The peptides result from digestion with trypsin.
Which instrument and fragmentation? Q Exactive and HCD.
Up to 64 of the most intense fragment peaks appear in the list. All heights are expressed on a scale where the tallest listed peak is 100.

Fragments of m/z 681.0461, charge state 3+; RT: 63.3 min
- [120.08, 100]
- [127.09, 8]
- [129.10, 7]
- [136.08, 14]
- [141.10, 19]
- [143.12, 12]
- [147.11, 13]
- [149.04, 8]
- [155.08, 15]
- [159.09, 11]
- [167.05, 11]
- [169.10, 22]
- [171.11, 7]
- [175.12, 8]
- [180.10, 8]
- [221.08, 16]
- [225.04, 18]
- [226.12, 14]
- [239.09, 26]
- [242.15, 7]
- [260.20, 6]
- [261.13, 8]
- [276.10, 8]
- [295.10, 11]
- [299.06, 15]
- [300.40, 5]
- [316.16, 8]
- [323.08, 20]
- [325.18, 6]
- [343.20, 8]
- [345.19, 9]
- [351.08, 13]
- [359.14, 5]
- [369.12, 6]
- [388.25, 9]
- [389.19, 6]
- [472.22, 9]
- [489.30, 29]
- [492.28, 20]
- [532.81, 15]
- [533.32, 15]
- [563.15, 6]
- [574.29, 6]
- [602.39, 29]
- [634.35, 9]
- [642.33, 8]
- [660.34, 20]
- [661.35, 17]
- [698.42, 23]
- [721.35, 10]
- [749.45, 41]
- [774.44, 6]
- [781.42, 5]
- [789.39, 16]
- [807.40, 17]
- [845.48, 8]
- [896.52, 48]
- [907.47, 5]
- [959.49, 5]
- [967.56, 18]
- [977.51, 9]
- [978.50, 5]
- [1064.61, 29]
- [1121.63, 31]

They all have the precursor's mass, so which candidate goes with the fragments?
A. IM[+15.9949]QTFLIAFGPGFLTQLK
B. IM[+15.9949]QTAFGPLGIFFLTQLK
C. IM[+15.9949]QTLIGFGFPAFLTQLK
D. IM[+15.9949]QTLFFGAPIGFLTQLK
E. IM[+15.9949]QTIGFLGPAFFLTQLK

The answer is E, IM[+15.9949]QTIGFLGPAFFLTQLK. How many b and y ions match? 8 for A, 9 for B, 12 for C, 8 for D and 16 for E.

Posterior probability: 99%
Annotation: {"y1": 147.11, "y2": 260.20, "y3": 388.25, "y4": 489.30, "y5": 602.39, "y6": 749.45, "y7": 896.52, "y8": 967.56, "y9": 1064.61, "y9^2": 532.81, "y10": 1121.63, "b2": 261.13, "b3": 389.19, "b6": 660.34, "b7": 807.40, "b9": 977.51, "y1-H2O": 129.10, "b3-CH4SO": 325.18, "b4-H2O": 472.22, "b6-H2O": 642.33, "b7-H2O": 789.39, "b9-H2O": 959.49, "GP-CO internal": 127.09, "PA-CO internal": 141.10, "IG-CO internal": 143.12, "GP internal": 155.08, "PA internal": 169.10, "IG internal": 171.11, "GPA internal": 226.12, "QL internal": 242.15, "M[+15.9949]Q internal": 276.10, "PAF internal": 316.16, "QTI internal": 343.20, "immonium F": 120.08, "y9^2 iso1": 533.32}